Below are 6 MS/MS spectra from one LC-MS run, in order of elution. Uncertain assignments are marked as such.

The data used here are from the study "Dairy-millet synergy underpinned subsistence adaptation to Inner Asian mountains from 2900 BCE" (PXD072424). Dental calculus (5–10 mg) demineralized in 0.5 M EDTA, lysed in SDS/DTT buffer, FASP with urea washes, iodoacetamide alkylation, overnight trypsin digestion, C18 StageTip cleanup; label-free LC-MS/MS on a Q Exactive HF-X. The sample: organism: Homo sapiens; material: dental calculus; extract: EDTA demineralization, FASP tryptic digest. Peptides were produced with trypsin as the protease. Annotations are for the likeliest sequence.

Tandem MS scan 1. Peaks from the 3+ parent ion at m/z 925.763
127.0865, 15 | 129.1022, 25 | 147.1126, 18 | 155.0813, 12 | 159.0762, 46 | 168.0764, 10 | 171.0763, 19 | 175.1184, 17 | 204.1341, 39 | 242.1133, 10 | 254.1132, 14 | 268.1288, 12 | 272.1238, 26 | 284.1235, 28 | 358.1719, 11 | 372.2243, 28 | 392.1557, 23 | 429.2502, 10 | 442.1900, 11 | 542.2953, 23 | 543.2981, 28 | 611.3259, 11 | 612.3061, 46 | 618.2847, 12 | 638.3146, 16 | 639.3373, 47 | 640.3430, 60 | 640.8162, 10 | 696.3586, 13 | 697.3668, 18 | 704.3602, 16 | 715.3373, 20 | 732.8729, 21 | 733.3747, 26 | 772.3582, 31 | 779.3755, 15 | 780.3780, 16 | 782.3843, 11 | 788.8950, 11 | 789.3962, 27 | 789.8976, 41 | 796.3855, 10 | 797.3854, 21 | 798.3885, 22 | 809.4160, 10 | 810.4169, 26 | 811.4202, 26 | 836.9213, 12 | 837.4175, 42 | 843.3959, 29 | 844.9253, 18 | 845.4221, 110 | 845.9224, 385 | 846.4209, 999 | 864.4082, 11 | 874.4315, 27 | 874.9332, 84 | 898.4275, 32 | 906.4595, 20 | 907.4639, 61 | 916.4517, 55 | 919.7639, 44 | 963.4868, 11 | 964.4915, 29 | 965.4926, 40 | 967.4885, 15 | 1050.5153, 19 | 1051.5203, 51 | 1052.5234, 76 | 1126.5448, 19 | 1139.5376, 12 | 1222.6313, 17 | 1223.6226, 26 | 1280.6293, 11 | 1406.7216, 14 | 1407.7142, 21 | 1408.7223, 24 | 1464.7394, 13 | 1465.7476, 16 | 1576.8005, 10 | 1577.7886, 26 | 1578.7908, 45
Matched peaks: 175.1184 y1 +R | 618.2847 y6 | 715.3373 y7 +P | 358.1719 y7²⁺ | 772.3582 y8 +G | 843.3959 y9 +A | 1126.5448 y12 +P[+15.9949]GL | 612.3061 y13²⁺ +P | 1280.6293 y14 +G | 640.8162 y14²⁺ | 1139.5376 y24²⁺ | 168.0764 b2-H2O | 919.7639 parent-H2O³⁺
Leading candidate: QGPSGASGERGPP[+15.9949]GPM[+15.9949]GPP[+15.9949]GLAGPP[+15.9949]GESGR (15%); or QGPSGASGERGPP[+15.9949]GP[+15.9949]MGPP[+15.9949]GLAGPP[+15.9949]GESGR (10%); or QGPSGASGERGP[+15.9949]P[+15.9949]GPMGPP[+15.9949]GLAGPP[+15.9949]GESGR (5%); or something else (70%)
Positional isomers that this scan does not fully resolve.
Observed mass: 2774.267 Da

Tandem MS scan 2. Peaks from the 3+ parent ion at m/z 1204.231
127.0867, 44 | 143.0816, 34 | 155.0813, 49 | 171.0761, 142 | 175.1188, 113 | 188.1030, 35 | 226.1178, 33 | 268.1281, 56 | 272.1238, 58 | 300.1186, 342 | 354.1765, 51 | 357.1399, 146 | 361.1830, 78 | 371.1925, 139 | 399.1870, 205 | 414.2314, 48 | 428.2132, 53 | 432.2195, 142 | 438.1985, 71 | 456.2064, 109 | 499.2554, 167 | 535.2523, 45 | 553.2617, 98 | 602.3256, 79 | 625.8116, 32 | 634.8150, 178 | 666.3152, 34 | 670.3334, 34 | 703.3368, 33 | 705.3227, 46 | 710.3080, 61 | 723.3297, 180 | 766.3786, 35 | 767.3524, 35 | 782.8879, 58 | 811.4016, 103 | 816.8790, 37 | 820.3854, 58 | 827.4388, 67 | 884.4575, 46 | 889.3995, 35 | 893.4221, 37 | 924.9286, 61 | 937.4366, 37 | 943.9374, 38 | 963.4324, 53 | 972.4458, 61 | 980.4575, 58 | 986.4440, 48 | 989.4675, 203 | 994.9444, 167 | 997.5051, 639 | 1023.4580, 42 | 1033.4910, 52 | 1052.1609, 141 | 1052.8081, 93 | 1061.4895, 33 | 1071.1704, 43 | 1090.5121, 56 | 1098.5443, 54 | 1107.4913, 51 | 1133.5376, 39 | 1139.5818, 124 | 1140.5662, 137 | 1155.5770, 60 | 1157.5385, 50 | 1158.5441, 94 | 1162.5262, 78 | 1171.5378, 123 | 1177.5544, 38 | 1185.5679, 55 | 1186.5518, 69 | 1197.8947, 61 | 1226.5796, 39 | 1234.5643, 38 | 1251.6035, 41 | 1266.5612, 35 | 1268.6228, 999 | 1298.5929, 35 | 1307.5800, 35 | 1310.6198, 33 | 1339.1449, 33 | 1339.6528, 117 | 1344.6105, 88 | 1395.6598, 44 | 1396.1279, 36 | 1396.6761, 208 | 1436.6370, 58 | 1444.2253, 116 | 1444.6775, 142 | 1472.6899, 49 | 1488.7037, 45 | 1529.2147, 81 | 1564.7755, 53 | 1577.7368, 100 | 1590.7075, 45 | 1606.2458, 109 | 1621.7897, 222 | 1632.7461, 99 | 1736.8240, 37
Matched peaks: 175.1188 y1 +R | 1564.7755 y16 | 782.8879 y16²⁺ | 1621.7897 y17 +G | 811.4016 y17²⁺ | 1736.8240 y18 +D | 972.4458 b8 | 499.2554 y5-H2O | 1310.6198 y27-H2O²⁺ | 1298.5929 b12-H2O | 1197.8947 parent-H2O³⁺
Leading candidate: MINQIQEDTGADLTVEDDGTVYIGASDGPSAEAAR via the M+1 peak (40%); or something else (60%)
Observed mass: 3609.671 Da (M+1 peak)

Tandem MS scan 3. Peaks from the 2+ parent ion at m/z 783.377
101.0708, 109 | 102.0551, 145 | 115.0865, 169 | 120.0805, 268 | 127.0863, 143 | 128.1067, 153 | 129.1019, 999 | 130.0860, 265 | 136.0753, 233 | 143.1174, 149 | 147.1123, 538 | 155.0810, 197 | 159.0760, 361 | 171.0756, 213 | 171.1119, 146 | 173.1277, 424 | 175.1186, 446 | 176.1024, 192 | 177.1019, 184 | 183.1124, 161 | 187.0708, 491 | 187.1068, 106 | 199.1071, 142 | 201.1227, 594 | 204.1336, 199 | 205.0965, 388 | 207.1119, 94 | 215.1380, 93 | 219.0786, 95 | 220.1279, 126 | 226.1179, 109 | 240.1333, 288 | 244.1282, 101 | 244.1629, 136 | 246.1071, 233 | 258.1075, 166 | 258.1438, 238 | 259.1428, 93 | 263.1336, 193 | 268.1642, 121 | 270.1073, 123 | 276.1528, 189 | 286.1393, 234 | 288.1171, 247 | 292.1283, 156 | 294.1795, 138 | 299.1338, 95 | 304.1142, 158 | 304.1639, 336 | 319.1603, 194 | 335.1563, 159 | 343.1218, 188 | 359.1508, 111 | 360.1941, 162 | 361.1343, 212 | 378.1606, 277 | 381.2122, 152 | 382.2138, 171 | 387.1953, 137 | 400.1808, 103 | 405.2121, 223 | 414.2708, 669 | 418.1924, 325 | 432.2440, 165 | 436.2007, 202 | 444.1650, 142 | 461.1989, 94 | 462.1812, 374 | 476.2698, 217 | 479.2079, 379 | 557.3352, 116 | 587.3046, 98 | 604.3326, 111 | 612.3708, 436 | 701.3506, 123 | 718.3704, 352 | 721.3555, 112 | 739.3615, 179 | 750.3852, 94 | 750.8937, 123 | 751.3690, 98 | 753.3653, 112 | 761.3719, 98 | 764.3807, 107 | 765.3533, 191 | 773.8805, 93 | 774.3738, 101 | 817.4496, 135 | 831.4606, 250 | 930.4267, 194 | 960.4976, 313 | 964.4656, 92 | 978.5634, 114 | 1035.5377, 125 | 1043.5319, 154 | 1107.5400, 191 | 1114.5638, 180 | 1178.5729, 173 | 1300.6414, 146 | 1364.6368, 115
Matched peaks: 147.1123 y1 +K | 276.1528 y2 +E | 476.2698 y4 +SL | 604.3326 y5 +Q | 718.3704 y6 +N | 831.4606 y7 +L | 960.4976 y8 +E | 1107.5400 y9 +M[+15.9949] | 1178.5729 y10 +A | 1364.6368 y12 +GE | 201.1227 b2 +VT | 258.1438 b3 +G | 129.1019 y1-H2O | 130.0860 y1-NH3 | 587.3046 y5-NH3 | 701.3506 y6-NH3 | 1043.5319 y9-CH4SO | 1114.5638 y10-CH4SO | 1300.6414 y12-CH4SO | 183.1124 b2-H2O | 240.1333 b3-H2O | 173.1277 a2 | 773.8805 parent-H2O²⁺ | 774.3738 parent-NH3²⁺ | 258.1075 internal GEA | 270.1073 internal TGE-H2O | 288.1171 internal TGE | 101.0708 imm. Q | 102.0551 imm. E
Leading candidate: VTGEAM[+15.9949]ELNQSLEK via the M+1 peak (99%)
PTMs: oxidation on M6
Observed mass: 1564.739 Da (M+1 peak)

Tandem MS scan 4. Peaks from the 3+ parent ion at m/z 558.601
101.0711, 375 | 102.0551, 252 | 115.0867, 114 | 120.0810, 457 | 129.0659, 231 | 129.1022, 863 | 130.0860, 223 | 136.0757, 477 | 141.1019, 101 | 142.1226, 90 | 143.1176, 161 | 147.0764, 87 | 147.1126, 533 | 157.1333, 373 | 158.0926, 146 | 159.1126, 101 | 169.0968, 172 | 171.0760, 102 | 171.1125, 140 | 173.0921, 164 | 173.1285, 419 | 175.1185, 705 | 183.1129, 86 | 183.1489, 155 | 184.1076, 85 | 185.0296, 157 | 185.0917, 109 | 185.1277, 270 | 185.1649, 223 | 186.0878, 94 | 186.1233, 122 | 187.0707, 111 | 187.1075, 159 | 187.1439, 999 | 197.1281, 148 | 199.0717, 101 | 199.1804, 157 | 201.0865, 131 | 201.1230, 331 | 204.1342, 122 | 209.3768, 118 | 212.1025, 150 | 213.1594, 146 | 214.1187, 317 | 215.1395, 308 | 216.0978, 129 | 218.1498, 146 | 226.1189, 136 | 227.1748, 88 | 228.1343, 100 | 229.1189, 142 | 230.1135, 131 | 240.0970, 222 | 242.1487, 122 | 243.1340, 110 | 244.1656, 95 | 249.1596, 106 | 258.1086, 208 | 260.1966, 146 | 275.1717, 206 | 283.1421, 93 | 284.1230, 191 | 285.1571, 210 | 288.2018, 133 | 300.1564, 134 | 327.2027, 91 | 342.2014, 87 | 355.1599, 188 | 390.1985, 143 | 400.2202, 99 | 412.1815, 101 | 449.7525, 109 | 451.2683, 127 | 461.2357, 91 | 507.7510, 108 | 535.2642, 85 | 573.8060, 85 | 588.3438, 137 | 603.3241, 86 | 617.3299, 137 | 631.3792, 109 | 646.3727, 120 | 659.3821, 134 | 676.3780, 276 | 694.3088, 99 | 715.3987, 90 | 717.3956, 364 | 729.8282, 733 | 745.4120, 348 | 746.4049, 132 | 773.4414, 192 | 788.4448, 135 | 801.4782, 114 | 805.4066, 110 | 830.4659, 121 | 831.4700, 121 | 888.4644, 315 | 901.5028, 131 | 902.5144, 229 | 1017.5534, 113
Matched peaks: 175.1185 y1 +R | 507.7510 y7²⁺ | 694.3088 y10²⁺ +EED | 729.8282 y11²⁺ +A | 215.1395 b2 +TI | 158.0926 y1-NH3 | 400.2202 y3-NH3 | 197.1281 b2-H2O | 187.1439 a2 | 102.0551 imm. E | 136.0757 imm. Y
Leading candidate: TIAEEDRDYYLER via the M+1 peak (65%); or something else (35%)
Observed mass: 1672.781 Da (M+1 peak)

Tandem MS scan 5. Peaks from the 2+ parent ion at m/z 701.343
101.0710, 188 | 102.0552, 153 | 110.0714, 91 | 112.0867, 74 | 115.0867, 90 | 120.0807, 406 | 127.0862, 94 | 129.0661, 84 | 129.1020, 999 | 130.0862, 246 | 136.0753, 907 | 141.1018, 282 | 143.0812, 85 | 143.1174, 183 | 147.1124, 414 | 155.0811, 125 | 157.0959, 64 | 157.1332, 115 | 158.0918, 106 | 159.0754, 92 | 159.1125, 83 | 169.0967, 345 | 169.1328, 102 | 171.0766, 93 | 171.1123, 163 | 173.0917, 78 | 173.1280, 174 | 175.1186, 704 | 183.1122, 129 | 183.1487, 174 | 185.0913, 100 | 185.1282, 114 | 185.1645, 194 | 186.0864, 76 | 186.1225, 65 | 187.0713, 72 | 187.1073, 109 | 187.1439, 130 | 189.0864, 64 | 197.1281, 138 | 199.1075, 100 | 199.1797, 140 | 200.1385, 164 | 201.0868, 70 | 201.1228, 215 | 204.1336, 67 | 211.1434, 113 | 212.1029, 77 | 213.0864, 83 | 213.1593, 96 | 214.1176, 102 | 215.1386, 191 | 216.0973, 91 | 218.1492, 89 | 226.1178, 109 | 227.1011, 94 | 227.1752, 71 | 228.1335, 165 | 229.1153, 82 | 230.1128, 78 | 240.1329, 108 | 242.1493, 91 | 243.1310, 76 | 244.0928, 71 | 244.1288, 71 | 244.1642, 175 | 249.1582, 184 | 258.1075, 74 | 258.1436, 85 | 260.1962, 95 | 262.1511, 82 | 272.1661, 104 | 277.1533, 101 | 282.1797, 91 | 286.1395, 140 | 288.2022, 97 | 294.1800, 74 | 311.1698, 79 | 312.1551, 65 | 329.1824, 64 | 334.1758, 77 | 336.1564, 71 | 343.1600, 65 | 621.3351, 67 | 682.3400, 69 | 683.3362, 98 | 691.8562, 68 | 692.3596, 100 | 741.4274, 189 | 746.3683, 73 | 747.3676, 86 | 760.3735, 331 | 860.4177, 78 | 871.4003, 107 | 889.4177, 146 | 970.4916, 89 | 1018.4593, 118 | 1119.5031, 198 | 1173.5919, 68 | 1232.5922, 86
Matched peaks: 175.1186 y1 +R | 262.1511 y2 +S | 760.3735 y6 | 889.4177 y7 +E | 1018.4593 y8 +E | 1119.5031 y9 +T | 1232.5922 y10 +L | 169.0967 b2 +AP | 282.1797 b3 +L | 158.0918 y1-NH3 | 871.4003 y7-H2O | 141.1018 a2 | 102.0552 imm. E | 112.0867 imm. R-NH3
Leading candidate: APLTEEPTNWSR via the M+1 peak (99%)
PTMs: none
Observed mass: 1400.671 Da (M+1 peak)

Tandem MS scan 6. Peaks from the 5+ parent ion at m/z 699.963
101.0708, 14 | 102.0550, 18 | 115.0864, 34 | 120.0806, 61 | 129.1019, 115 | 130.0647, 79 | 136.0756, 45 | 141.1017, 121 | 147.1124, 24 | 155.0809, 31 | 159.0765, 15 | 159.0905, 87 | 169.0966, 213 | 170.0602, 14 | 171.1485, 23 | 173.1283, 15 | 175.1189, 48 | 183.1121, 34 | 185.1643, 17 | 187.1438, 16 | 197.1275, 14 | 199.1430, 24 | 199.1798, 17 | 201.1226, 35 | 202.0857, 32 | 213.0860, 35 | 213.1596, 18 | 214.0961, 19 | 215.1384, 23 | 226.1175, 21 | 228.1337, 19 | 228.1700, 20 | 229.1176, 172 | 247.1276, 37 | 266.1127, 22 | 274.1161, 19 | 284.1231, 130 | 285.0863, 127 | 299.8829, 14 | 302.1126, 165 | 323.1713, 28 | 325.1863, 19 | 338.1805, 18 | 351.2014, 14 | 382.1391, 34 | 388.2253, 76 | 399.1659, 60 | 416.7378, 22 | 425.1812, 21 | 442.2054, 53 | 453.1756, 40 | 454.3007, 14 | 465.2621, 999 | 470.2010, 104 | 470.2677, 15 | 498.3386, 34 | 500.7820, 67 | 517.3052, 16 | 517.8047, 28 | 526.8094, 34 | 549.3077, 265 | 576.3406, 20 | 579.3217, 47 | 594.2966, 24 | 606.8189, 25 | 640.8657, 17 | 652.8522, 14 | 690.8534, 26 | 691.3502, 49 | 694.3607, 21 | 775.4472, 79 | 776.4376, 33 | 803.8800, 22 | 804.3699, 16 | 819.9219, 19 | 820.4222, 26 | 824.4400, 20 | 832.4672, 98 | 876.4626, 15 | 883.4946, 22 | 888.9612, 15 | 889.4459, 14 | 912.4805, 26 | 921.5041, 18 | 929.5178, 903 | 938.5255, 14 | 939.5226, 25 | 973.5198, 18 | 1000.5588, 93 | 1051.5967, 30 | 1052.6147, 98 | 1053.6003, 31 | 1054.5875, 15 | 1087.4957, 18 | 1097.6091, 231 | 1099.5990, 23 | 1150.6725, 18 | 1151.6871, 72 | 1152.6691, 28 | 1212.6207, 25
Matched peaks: 175.1189 y1 +R | 338.1805 y2 +Y | 579.3217 y4 +LQ | 775.4472 y6 +PV | 388.2253 y6²⁺ | 832.4672 y7 +G | 416.7378 y7²⁺ | 929.5178 y8 +P | 465.2621 y8²⁺ | 1000.5588 y9 +A | 500.7820 y9²⁺ | 1097.6091 y10 +P | 549.3077 y10²⁺ | 1212.6207 y11 +D | 606.8189 y11²⁺ | 912.4805 y8-NH3 | 690.8534 y12-H2O²⁺ | 691.3502 y12-NH3²⁺ | 141.1017 internal PA-CO | 155.0809 internal PG | 169.0966 internal PA | 173.1283 internal SL-CO | 183.1121 internal SL-H2O | 185.1643 internal VL-CO | 197.1275 internal PV | 201.1226 internal SL | 213.0860 internal DP | 213.1596 internal VL | 226.1175 internal APG | 228.1337 internal VQ | 229.1176 internal LD | 274.1161 internal WD-CO | 284.1231 internal DPA | 302.1126 internal WD | 323.1713 internal PAPG | 351.2014 internal PGPV | 399.1659 internal WDP | 470.2010 internal WDPA | 101.0708 imm. Q | 136.0756 imm. Y | 159.0905 imm. W
Leading candidate: GLARN[+0.9840]VQVYNPTPNSLDVRWDPAPGPVLQYR via the M+2 peak (25%); or GLARNVQVYN[+0.9840]PTPNSLDVRWDPAPGPVLQYR via the M+2 peak (25%); or GLARNVQVYNPTPN[+0.9840]SLDVRWDPAPGPVLQYR via the M+2 peak (20%); or GLARNVQVYNPTPNSLDVRWDPAPGPVLQYR via the M+3 peak (5%); or something else (25%)
Either deamidation, or the instrument picked a heavier isotope.
Observed mass: 3494.779 Da (M+2 peak)